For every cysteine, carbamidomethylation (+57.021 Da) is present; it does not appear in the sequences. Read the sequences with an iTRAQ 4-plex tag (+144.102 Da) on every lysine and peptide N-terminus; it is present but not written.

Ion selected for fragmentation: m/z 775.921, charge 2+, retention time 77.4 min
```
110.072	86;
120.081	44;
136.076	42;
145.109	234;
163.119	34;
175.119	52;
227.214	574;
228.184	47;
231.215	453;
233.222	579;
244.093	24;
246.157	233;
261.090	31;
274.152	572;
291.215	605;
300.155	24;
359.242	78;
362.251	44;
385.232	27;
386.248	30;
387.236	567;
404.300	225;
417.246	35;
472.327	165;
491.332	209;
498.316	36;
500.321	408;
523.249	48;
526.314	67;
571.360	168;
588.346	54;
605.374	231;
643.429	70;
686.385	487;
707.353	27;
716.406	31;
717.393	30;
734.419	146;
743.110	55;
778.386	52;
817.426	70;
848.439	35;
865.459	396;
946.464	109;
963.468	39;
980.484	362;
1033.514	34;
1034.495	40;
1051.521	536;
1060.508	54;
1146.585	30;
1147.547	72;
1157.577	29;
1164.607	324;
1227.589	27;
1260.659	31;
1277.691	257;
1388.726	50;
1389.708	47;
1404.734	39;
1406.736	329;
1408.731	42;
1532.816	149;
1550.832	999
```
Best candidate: ELLADMENSLK
Certainty: almost certain
Modifications: only the fixed ones
Chemical formula: C61[13C]6H115N15[15N]2O22S
Calculated mass: 1549.8265 Da
Intensity explained: 71%
Backbone bonds with an ion: 10 of 10
Stretches of unproven order: none
Labelled peaks: intact tag 145.11, EN internal 244.09, a1 246.16, ME internal 261.09, b1 274.15, y1 291.22, LAD internal 300.16, a2 359.24, b2 387.24, y2 404.30, a3 472.33, y3 491.33, b3 500.32, b4 571.36, y4-NH3 588.35, y4 605.37, b5 686.39, y5-H2O 716.41, y5-NH3 717.39, y5 734.42, b6 817.43, y6-NH3 848.44, y6 865.46, b7 946.46, y7 980.48, y8-H2O 1033.51, y8-NH3 1034.50, y8 1051.52, b8 1060.51, b9 1147.55, y9 1164.61, y10-NH3 1260.66, y10 1277.69, parent 1550.83

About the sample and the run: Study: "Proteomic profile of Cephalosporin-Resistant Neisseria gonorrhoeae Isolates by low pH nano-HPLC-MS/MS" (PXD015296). The material is from Neisseria gonorrhoeae. The study compares the whole-cell proteomes of three extended-spectrum cephalosporin-resistant Neisseria gonorrhoeae clinical isolates with the susceptible reference strain ATCC 49226 to explore resistance mechanisms. All four strains were labelled with iTRAQ 4plex, mixed, and fractionated by high-pH reversed-phase chromatography before low-pH nano-LC-MS/MS. Conditions of this sample: material: cells; medium: GC agar; time: 20 h growth; extract: whole-cell lysate, tryptic peptides; itraq channels: reference strain ATCC 49226 (114) and three cephalosporin-resistant clinical isolates (115, 116, 117). Proteins were cut into peptides with trypsin. The mass spectrometer was Q Exactive.